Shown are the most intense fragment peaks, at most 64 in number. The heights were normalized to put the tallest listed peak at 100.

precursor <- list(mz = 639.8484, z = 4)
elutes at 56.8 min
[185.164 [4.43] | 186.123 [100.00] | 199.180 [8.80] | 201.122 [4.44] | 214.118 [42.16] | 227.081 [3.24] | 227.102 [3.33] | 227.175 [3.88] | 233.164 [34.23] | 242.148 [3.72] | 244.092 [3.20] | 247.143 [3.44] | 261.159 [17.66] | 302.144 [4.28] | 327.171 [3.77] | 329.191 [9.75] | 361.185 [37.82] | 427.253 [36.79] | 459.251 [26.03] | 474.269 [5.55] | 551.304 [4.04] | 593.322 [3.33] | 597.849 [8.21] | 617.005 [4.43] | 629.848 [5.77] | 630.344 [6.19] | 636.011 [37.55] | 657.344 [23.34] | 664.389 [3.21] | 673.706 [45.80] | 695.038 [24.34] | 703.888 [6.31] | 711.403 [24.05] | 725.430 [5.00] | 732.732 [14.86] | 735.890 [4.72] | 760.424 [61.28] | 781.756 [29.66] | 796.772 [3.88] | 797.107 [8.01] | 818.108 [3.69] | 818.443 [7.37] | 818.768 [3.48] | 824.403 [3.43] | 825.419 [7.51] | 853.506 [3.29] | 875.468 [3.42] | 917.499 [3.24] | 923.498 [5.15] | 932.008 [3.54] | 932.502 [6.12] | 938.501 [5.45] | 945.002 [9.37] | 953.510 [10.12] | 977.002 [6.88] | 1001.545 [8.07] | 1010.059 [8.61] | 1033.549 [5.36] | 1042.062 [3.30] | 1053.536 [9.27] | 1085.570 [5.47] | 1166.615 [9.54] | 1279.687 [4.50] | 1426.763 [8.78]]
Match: NVFIIGATNRPDIIDTALM(ox)RPGR, 90%
Mods: oxidation on M19
Chemical formula: C111H186N34O33S
Calculated mass: 2555.3642 Da
Explained intensity: 57%
Bond coverage: 8 of 22
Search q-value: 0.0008
Precursor neutral mass: 2555.364 Da
Residues whose order the peaks leave open: N1-V2, G6-R10, P11-D12, I13-D15, T16-R20, P21-R23
Fragment ions: 186.123 (a2), 214.118 (b2), 361.185 (b3), 427.253 (y8-CH4SO++), 233.164 (FI-CO internal), 781.756 (y21+++), 459.251 (y8++), 695.038 (y19+++), 657.344 (y18+++), 261.159 (FI internal), 732.732 (y20+++), 329.191 (y3), 199.180 (II-CO internal), 1010.059 (y19-CH4SO++), 597.849 (y11-CH4SO++), 977.002 (y18-NH3++), 703.888 (y13-CH4SO++), 629.848 (y11++), 474.269 (b4), 1033.549 (y19-NH3++), 735.890 (y13++), 227.175 (II internal), 242.148 (IGA internal), 247.143 (VF internal), 1042.062 (y19++), 917.499 (y8)

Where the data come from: The sample originates from Phaeodactylum tricornutum. Conditions of this sample: material: cells. Protein digestion was performed with trypsin. The peptides were measured on Q Exactive Plus.